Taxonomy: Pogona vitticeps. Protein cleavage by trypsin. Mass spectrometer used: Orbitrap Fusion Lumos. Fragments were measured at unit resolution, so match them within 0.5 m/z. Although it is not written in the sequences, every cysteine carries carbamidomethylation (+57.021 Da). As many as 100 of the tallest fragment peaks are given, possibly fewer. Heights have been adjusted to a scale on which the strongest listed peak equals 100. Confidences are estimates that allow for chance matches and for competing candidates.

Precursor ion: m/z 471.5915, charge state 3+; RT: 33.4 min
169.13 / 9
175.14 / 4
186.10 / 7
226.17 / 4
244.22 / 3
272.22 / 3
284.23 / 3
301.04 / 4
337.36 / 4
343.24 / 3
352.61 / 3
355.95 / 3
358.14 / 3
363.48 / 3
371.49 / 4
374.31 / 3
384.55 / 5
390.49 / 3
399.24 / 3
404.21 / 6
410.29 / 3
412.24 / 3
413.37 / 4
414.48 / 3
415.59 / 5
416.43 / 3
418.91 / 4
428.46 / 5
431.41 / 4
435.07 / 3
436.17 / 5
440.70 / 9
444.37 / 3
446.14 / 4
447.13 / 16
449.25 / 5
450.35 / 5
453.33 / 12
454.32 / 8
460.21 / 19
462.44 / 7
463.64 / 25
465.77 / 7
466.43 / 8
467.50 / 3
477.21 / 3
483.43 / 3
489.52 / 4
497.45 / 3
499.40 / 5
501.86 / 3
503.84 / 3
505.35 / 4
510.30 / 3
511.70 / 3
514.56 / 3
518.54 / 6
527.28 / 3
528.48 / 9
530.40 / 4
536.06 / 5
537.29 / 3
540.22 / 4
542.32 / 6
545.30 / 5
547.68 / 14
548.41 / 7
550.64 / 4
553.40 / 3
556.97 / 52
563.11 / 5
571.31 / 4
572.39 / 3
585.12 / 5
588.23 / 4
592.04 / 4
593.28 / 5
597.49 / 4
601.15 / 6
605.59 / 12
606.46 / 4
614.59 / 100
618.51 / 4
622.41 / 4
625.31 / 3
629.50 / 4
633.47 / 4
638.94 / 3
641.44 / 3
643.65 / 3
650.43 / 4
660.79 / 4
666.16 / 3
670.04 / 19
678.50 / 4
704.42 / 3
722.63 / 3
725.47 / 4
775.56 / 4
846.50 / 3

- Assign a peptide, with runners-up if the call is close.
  {"GQDGEGTLRKVPR": 0.99}

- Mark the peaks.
  b2-NH3 169.13, y1 175.14, y2 272.22, b3 301.04, b4 358.14, y8++ 463.64, y4 499.40, y9++ 528.48, y10++ 556.97, y11-H2O++ 605.59, y11++ 614.59

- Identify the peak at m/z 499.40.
  m/z 499.40 is y4: the last 4 residues (KVPR), charge 1+.

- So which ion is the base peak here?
  You are looking at y11++ at m/z 614.59, which corresponds to the last 11 residues (DGEGTLRKVPR), charge 2+.

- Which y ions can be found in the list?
  y1, y2, y4, y8, y9, y10 and y11.

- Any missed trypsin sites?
  2 found, after R9 and K10.